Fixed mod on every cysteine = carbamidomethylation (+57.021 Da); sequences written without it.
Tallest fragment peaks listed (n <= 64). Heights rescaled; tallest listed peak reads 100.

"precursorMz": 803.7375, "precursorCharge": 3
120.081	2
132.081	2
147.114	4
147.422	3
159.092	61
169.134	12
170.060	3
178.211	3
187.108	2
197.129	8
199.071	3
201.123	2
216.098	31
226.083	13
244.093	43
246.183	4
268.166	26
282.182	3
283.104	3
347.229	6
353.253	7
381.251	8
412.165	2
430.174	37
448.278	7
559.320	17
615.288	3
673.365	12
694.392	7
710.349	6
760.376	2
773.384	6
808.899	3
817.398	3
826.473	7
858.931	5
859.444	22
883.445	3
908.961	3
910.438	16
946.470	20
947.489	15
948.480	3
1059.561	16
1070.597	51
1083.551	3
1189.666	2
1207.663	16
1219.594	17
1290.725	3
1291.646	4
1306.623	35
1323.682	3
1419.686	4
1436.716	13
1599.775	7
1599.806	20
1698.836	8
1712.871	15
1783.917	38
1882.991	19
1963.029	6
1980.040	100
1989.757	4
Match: NEWPVAIYNDHPFHQLTTVK
Confidence: 0.99
Monoisotopic mass: 2408.1913 Da | Precursor error: -0.3 ppm | Intensity explained: 68% | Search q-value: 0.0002 | From protein: non-specific serine/threonine protein kinase (LOC113492874, A0A7E5VDN2) | Species: Trichoplusia ni | Measured neutral mass: 2408.191 Da
Interpreted peaks:
120.081	2 <Imm-F>
132.081	2 <unknown>
147.114	4 <y1>
147.422	3 <unknown>
159.092	61 <Imm-W>
169.134	12 <internal PV-CO>
170.060	3 <unknown>
178.211	3 <unknown>
187.108	2 <unknown>
197.129	8 <internal PV>
199.071	3 <unknown>
201.123	2 <internal TV>
216.098	31 <a2>
226.083	13 <b2-H2O>
244.093	43 <b2>
246.183	4 <y2>
268.166	26 <internal PVA>
282.182	3 <unknown>
283.104	3 <unknown>
347.229	6 <y3>
353.253	7 <unknown>
381.251	8 <internal PVAI>
412.165	2 <b3-H2O>
430.174	37 <b3>
448.278	7 <y4>
559.320	17 <unknown>
615.288	3 <unknown>
673.365	12 <unknown>
694.392	7 <unknown>
710.349	6 <y12-NH3^2>
760.376	2 <unknown>
773.384	6 <unknown>
808.899	3 <unknown>
817.398	3 <unknown>
826.473	7 <y7>
858.931	5 <unknown>
859.444	22 <unknown>
883.445	3 <y15-H2O^2>
908.961	3 <unknown>
910.438	16 <unknown>
946.470	20 <unknown>
947.489	15 <unknown>
948.480	3 <unknown>
1059.561	16 <unknown>
1070.597	51 <y9>
1083.551	3 <y18^2>
1189.666	2 <y10-H2O>
1207.663	16 <y10>
1219.594	17 <unknown>
1290.725	3 <unknown>
1291.646	4 <unknown>
1306.623	35 <unknown>
1323.682	3 <unknown>
1419.686	4 <y12-NH3>
1436.716	13 <y12>
1599.775	7 <unknown>
1599.806	20 <y13>
1698.836	8 <unknown>
1712.871	15 <y14>
1783.917	38 <y15>
1882.991	19 <y16>
1963.029	6 <y17-NH3>
1980.040	100 <y17>
1989.757	4 <unknown>

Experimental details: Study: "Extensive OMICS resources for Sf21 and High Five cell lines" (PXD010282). The study covers Spodoptera frugiperda and Trichoplusia ni. Sample conditions: strain: High Five; material: cells; extract: tryptic peptides, high pH reversed-phase prefractionated; method: MaxQuant Andromeda peak list, HCD FTMS. Protein digestion was performed with trypsin. Processing: isotope clusters collapsed and converted to charge 1; other peaks left as measured.